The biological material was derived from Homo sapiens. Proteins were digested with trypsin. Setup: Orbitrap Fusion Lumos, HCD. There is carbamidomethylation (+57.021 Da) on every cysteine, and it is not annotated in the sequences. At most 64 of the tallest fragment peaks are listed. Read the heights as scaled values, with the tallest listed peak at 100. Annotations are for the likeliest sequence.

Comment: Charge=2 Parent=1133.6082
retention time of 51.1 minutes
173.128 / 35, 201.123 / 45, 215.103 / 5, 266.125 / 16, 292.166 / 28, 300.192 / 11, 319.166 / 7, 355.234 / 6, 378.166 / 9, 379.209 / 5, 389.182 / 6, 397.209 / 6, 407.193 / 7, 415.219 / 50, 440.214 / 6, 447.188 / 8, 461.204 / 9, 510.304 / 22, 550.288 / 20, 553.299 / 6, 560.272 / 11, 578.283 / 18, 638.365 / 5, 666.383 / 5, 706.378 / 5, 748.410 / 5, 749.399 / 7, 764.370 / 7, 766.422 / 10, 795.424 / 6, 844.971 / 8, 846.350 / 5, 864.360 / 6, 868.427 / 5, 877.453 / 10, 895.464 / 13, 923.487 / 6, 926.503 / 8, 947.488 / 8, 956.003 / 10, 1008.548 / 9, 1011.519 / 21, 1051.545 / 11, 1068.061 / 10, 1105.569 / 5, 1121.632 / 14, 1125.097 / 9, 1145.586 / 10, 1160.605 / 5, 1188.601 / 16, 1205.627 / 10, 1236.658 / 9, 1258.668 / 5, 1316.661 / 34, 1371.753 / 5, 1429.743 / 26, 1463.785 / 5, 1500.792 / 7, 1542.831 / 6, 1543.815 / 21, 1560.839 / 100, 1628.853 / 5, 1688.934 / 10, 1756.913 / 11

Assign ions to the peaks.
- 510.304: y4
- 638.365: y5 +Q
- 766.422: y6 +Q
- 895.464: y7 +E
- 1008.548: y8 +L
- 1121.632: y9 +L
- 1236.658: y10 +D
- 1463.785: y12 +NL
- 1560.839: y13 +P
- 1688.934: y14 +K
- 844.971: y14 2+
- 926.503: y15 2+ +Y
- 201.123: b2 +SI
- 300.192: b3 +V
- 415.219: b4 +D
- 578.283: b5 +Y
- 706.378: b6 +K
- 1145.586: b10
- 1258.668: b11 +L
- 1371.753: b12 +L
- 1500.792: b13 +E
- 1628.853: b14 +Q
- 1756.913: b15 +Q
- 947.488: b16 2+ +H
- 1011.519: b17 2+ +Q
- 1068.061: b18 2+ +L
- 355.234: y3-H2O
- 749.399: y6-NH3
- 877.453: y7-H2O
- 1542.831: y13-H2O
- 1543.815: y13-NH3
- 397.209: b4-H2O
- 560.272: b5-H2O
- 173.128: a2
- 550.288: a5
- 1125.097: precursor-NH3 2+
- 215.103: int VD
- 266.125: int QH
- 292.166: int YK
- 378.166: int VDY
- 379.209: int HQL
- 407.193: int DYK
- 440.214: int PNLD
- 553.299: int PNLDL
- 666.383: int PNLDLL

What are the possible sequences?
SIVDYKPNLDLLEQQHQLI
Estimated confidence: 0.99

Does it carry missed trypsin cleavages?
It has none.

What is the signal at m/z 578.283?
m/z 578.283 is b5: the first 5 residues (SIVDY), charge 1+.

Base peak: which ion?
The peak at m/z 1560.839 is y13: the last 13 residues (PNLDLLEQQHQLI), charge 1+.